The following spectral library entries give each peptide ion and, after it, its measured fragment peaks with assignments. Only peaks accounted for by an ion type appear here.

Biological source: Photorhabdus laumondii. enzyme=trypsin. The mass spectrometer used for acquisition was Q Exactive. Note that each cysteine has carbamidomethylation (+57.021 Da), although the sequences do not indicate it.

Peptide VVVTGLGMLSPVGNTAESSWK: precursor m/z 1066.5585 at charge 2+
* 1834.904/8 [y18]
* 1733.856/12 [y17]
* 1677.828/7 [y16 isotope]
* 1676.839/6 [y16]
* 1564.748/45 [y15 isotope]
* 1563.750/43 [y15]
* 1506.727/16 [y14]
* 1375.688/37 [y13]
* 1262.604/86 [y12]
* 1245.585/7 [y12-NH3]
* 1244.589/5 [y12-H2O]
* 1175.570/100 [y11]
* 1158.551/7 [y11-NH3]
* 1157.560/6 [y11-H2O]
* 1078.519/4 [y10]
* 979.448/27 [y9]
* 939.537/6 [b10-H2O]
* 922.419/5 [y8]
* 870.515/10 [b9]
* 808.383/20 [y7]
* 757.434/20 [b8]
* 707.336/12 [y6]
* 636.298/10 [y5]
* 626.390/23 [b7]
* 608.377/8 [b7-H2O]
* 598.392/5 [a7]
* 569.368/12 [b6]
* 551.358/4 [b6-H2O]
* 541.368/7 [a6]
* 507.257/17 [y4]
* 456.282/12 [b5]
* 438.271/9 [b5-H2O]
* 420.224/8 [y3]
* 399.261/8 [b4]
* 371.229/15 [int. VTGL]
* 357.214/10 [int. VVTG]
* 333.193/7 [y2]
* 300.192/5 [int. VVT]
* 298.212/11 [b3]
* 272.160/5 [int. TGL]
* 258.145/5 [int. VTG]
* 240.134/5 [int. VTG-H2O]
* 201.123/9 [int. VT]
* 199.144/35 [b2]
* 171.149/14 [a2]
Estimated confidence: almost certain, 99%

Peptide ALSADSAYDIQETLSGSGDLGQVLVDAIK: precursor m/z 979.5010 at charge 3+
* 1571.868/11 [y16]
* 1458.783/67 [y15]
* 1371.753/47 [y14]
* 1365.627/11 [b13]
* 1347.613/18 [b13-H2O]
* 1314.728/23 [y13]
* 1264.575/11 [b12]
* 1227.697/45 [y12]
* 1170.677/21 [y11]
* 1135.527/17 [b11]
* 1055.656/27 [y10]
* 1007.468/25 [b10]
* 989.458/17 [b10-H2O]
* 942.565/100 [y9]
* 894.383/36 [b9]
* 885.547/18 [y8]
* 876.372/13 [b9-H2O]
* 779.349/16 [b8]
* 757.483/35 [y7]
* 658.415/50 [y6]
* 616.288/20 [b7]
* 598.284/14 [b7-H2O]
* 545.325/30 [y5]
* 458.227/19 [b5]
* 446.262/55 [y4]
* 427.258/14 [int. VLVD]
* 331.234/17 [y3]
* 325.186/13 [b4-H2O]
* 286.140/12 [int. GDL]
* 274.103/17 [int. SAD]
* 272.159/15 [b3]
* 260.197/11 [y2]
* 258.109/16 [int. QE]
* 254.150/13 [b3-H2O]
* 242.150/11 [int. IQ]
* 215.140/11 [int. TL]
Estimated confidence: almost certain, 99%

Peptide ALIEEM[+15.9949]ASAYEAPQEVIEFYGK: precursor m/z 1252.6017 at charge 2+
* 1801.877/9 [y16]
* 1730.832/20 [y15]
* 1643.810/15 [y14]
* 1572.762/28 [y13]
* 1410.697/44 [y12 isotope]
* 1409.698/30 [y12]
* 1296.588/9 [b12 isotope]
* 1295.587/7 [b12]
* 1281.656/59 [y11 isotope]
* 1280.654/41 [y11]
* 1210.619/100 [y10 isotope]
* 1209.617/82 [y10]
* 1095.503/9 [b10]
* 984.507/8 [y8]
* 932.442/15 [b9]
* 914.436/16 [b9-H2O]
* 861.404/12 [b8]
* 855.462/13 [y7]
* 774.370/20 [b7]
* 756.393/36 [y6]
* 710.374/6 [b7-CH4SO]
* 703.333/17 [b6]
* 696.356/17 [int. PQEVIE]
* 643.310/43 [y5]
* 639.338/7 [b6-CH4SO]
* 625.301/6 [y5-H2O]
* 567.315/14 [int. PQEVI]
* 556.300/11 [b5]
* 519.212/7 [int. IEEM[+15.9949]]
* 514.268/33 [y4]
* 477.164/11 [int. EEM[+15.9949]A]
* 454.229/17 [int. PQEV]
* 427.257/12 [b4]
* 406.128/17 [int. EEM[+15.9949]]
* 388.117/19 [int. EEM[+15.9949]-H2O]
* 372.178/10 [int. IEE]
* 367.198/36 [y3]
* 355.162/14 [int. PQE]
* 298.213/12 [b3]
* 243.134/11 [int. IE]
* 226.119/8 [int. PQ]
* 204.135/26 [y2]
* 185.129/14 [b2]
Estimated confidence: almost certain, 99%

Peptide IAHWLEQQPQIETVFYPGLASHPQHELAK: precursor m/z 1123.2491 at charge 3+
* 2024.042/4 [y18]
* 1894.986/5 [y17]
* 1820.933/7 [b15]
* 1793.927/6 [y16]
* 1694.866/25 [y15]
* 1673.860/5 [b14]
* 1547.797/24 [y14]
* 1523.778/7 [y26 2+]
* 1473.749/5 [b12]
* 1430.740/8 [y25 2+]
* 1384.735/100 [y13]
* 1374.198/6 [y24 2+]
* 1366.714/5 [y13-H2O]
* 1365.684/4 [y24-NH3 2+]
* 1344.709/7 [b11]
* 1301.166/4 [y23-NH3 2+]
* 1287.681/9 [y12]
* 1237.138/6 [y22-NH3 2+]
* 1231.625/9 [b10]
* 1181.615/23 [y21 2+]
* 1117.575/17 [y10]
* 1061.874/6 [y27 3+]
* 1046.538/10 [y9]
* 1006.510/55 [b8]
* 989.487/4 [b8-NH3]
* 978.507/6 [a8]
* 960.499/4 [y8 isotope]
* 959.509/6 [y8]
* 910.970/4 [b15 2+]
* 878.451/16 [b7]
* 847.935/6 [y15 2+]
* 837.436/6 [b14 2+]
* 828.431/12 [b14-H2O 2+]
* 822.449/33 [y7]
* 788.404/10 [b13 2+ isotope]
* 787.901/9 [b13 2+]
* 778.896/19 [b13-H2O 2+]
* 774.402/12 [y14 2+]
* 750.393/14 [b6]
* 737.378/6 [b12 2+]
* 692.870/36 [y13 2+]
* 672.855/8 [b11 2+]
* 621.351/14 [b5]
* 616.316/9 [b10 2+]
* 597.334/4 [y5]
* 569.292/4 [int. PQIET]
* 508.267/16 [b4]
* 480.270/7 [a4]
* 468.245/10 [int. PQIE]
* 339.202/8 [int. PQI]
* 331.234/4 [y3]
* 324.146/4 [int. HW]
* 322.187/27 [b3]
Estimated confidence: almost certain, 99%